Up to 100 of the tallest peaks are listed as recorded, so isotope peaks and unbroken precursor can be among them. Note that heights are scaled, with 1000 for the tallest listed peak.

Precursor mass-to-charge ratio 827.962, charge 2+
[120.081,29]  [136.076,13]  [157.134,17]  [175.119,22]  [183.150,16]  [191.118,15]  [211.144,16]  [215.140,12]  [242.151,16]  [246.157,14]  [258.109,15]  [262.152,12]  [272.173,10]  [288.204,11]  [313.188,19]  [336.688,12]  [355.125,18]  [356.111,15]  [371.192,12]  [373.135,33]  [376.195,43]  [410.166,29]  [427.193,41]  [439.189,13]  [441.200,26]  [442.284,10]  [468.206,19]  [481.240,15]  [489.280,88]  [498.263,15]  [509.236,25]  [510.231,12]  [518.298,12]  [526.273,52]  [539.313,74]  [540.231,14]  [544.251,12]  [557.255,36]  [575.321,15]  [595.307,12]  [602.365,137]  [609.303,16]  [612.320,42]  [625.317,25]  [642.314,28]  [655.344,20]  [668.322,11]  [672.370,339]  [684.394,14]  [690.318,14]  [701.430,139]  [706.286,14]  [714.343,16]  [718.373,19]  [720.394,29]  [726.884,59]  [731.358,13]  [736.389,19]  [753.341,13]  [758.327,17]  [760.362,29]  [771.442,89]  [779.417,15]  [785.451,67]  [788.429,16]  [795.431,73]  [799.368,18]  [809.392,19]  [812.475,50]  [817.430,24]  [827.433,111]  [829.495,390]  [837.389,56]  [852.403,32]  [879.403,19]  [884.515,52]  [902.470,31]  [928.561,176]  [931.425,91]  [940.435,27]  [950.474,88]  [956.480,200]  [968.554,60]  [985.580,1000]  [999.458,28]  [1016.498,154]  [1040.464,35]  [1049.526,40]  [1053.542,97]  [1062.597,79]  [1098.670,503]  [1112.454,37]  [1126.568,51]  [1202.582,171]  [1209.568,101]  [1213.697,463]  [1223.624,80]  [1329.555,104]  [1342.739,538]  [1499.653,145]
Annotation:
157.134 → a2
175.119 → y1
242.151 → int(LQ)
258.109 → int(QE)
262.152 → y2
313.188 → b3
355.125 → int(QED-H2O)
371.192 → int(LQE)
373.135 → int(QED)
376.195 → y3
489.280 → y4
540.231 → b5-NH3
557.255 → b5
602.365 → y5
701.430 → y6
812.475 → y7-NH3
928.561 → y8
968.554 → y9-NH3
985.580 → y9
1098.670 → y10
1213.697 → y11
1342.739 → y12
Interpretation: ALQEDLGVQVLLNSR
Assignment confidence: 0.99
Mods: none
Explained intensity: 47%
Bonds covered: 11 of 14
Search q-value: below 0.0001
From protein: Pyridine nucleotide-disulfide oxidoreductase domain-containing protein (BN1205_040660, B6KNZ3)
Observed mass: 1653.909 Da
Residues whose order the peaks leave open: A1-Q3, V8-Q9
Apparently also in the isolation window: AFDQDGWLHSGDVAVIVPGSNAVK (3+, m/z 828.09): y5 518.298, y7 672.370, y8 771.442, b12 1329.555, b14 1499.653

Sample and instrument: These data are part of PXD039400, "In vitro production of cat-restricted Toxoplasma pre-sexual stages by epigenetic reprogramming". Organisms in this study: Homo sapiens and Toxoplasma gondii RH. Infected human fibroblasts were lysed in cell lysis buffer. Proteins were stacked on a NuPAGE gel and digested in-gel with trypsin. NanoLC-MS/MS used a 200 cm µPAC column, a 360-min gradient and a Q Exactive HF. The sample: strain: RH AP2XII-1 mAID / AP2XI-2 mAID; material: infected human foreskin fibroblast cells; genotype: AP2XII-1 and AP2XI-2 conditional double knockdown (auxin-inducible degron); treatment: indole-3-acetic acid (AP2 depletion); time: 48 h; medium: DMEM with 10% fetal bovine serum. For digestion, trypsin was used. The instrument was Q Exactive HF.